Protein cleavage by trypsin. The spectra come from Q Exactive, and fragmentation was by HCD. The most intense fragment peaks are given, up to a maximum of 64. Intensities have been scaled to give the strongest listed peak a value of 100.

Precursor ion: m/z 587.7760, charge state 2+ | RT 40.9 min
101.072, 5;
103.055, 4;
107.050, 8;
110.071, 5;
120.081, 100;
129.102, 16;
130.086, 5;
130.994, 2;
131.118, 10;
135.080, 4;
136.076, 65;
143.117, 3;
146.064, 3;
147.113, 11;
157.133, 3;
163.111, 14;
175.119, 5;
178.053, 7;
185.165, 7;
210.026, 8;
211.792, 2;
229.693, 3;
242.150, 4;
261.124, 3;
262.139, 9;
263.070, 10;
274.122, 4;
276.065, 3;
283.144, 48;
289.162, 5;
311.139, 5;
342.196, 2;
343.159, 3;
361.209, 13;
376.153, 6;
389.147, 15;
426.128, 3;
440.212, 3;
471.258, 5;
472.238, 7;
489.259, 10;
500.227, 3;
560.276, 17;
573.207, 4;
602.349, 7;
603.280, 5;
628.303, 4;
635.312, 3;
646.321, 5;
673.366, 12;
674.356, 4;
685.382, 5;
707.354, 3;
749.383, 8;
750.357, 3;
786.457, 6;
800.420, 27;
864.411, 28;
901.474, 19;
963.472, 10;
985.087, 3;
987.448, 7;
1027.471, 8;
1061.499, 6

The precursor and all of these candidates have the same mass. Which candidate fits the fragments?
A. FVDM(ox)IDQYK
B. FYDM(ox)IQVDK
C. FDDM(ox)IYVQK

B
Totals of matched b and y ions: 2 for A, 10 for B and 2 for C.

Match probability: 0.99
Assigned peaks: 101.07 = imm(Q) | 120.08 = imm(F) | 129.10 = y1-H2O | 130.09 = y1-NH3 | 136.08 = imm(Y) | 147.11 = y1 | 242.15 = internal-IQ | 261.12 = internal-M(ox)I | 262.14 = y2 | 263.07 = internal-DM(ox) | 283.14 = a2 | 311.14 = b2 | 343.16 = internal-QVD | 361.21 = y3 | 376.15 = internal-DM(ox)I | 471.26 = y4-H2O | 472.24 = y4-NH3 | 489.26 = y4 | 573.21 = b4 | 602.35 = y5 | 685.38 = y6-CH4SO | 749.38 = y6 | 864.41 = y7 | 963.47 = y8-CH4SO | 1027.47 = y8